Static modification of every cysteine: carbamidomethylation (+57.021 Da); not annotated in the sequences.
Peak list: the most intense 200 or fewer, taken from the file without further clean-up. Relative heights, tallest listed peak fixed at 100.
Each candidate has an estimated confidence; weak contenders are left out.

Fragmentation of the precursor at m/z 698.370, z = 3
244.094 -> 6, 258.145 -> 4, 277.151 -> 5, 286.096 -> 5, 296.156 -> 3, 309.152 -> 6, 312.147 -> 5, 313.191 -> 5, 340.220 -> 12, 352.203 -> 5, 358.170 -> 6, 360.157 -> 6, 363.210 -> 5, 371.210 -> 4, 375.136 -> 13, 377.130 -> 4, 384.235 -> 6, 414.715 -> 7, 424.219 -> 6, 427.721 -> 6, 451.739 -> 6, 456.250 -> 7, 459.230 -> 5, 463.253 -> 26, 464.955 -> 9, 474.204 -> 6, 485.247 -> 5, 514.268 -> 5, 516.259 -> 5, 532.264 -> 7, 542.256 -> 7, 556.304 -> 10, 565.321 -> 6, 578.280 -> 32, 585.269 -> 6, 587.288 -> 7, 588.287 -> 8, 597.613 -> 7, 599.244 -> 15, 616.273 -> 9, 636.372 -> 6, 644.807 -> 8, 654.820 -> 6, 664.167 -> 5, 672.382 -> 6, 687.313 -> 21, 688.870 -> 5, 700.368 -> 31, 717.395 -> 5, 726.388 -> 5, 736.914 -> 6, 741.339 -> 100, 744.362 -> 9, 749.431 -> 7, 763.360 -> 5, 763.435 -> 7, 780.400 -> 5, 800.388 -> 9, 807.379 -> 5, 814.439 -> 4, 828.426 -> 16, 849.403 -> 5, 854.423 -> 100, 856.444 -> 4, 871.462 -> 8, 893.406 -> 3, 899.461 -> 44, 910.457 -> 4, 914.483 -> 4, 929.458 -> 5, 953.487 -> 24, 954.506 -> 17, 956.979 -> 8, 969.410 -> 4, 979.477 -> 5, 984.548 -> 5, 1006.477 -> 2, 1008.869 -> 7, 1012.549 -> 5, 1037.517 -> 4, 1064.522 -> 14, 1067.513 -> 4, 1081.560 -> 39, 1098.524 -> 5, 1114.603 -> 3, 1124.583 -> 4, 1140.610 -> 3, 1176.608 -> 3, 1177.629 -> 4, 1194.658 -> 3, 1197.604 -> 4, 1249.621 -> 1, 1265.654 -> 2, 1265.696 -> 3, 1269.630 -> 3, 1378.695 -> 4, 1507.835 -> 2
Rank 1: VLMDQLQALQVLYDTSQK 99%
Modifications: none
Theoretical neutral mass: 2092.0874 Da
Share of listed intensity explained: 53%
Backbone bonds with an ion: 11 of 17
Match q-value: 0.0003
From protein: Coiled-coil domain-containing protein 136 (Ccdc136, Q3TVA9)
Position in protein: 676-693
Order taken from the database: V1-D4, T15-K18
Peaks accounted for: int(DQ) = 244.094; y2-NH3 = 258.145; int(LMD) = 360.157; int(MDQ) = 375.136; y7²⁺ = 427.721; b4 = 459.230; y4 = 463.253; y5 = 578.280; b5 = 587.288; y12-NH3²⁺ = 688.870; b6 = 700.368; y6 = 741.339; b7 = 828.426; y7 = 854.423; b8 = 899.461; y8 = 953.487; b9 = 1012.549; y9-NH3 = 1064.522; y9 = 1081.560; b10 = 1140.610; y10-H2O = 1176.608; y10-NH3 = 1177.629; y10 = 1194.658; y11 = 1265.654

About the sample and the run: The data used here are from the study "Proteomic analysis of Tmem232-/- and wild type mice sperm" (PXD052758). Taxon: Mus musculus. Recorded for this sample: material: sperm from caudal epididymis; time: 8 weeks old; multiplexed genotypes: Tmem232 knockout and wild type. Protein digestion was performed with trypsin. These spectra were measured on timsTOF Pro. Multiply charged fragments may be listed at their singly charged m/z, since the data were charge-deconvoluted.